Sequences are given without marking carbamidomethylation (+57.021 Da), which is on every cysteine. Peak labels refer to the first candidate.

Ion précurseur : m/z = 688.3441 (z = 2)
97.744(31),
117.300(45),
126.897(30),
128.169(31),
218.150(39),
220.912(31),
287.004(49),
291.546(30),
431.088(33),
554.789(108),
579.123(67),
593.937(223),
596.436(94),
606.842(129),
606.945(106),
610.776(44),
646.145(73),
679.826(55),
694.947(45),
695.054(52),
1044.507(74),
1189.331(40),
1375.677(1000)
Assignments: 218.150: y2; 1044.507: b9; 679.826: precursor-NH3++; 1375.677: precursor
Peptide matches:
- LSNDRVTEENAK - tentative, 60%

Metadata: Derived from Flavobacterium johnsoniae. Sample details: strain: CJ1827 (streptomycin-resistant derivative of ATCC 17061); material: cell lysate; medium: Casitone Yeast Extract (CYE); extract: anti-GFP co-immunoprecipitation after DSSO cross-linking. The digestion used trypsin. Source instrument: Q Exactive Plus. Note that fragments of known charge are reported as if singly charged.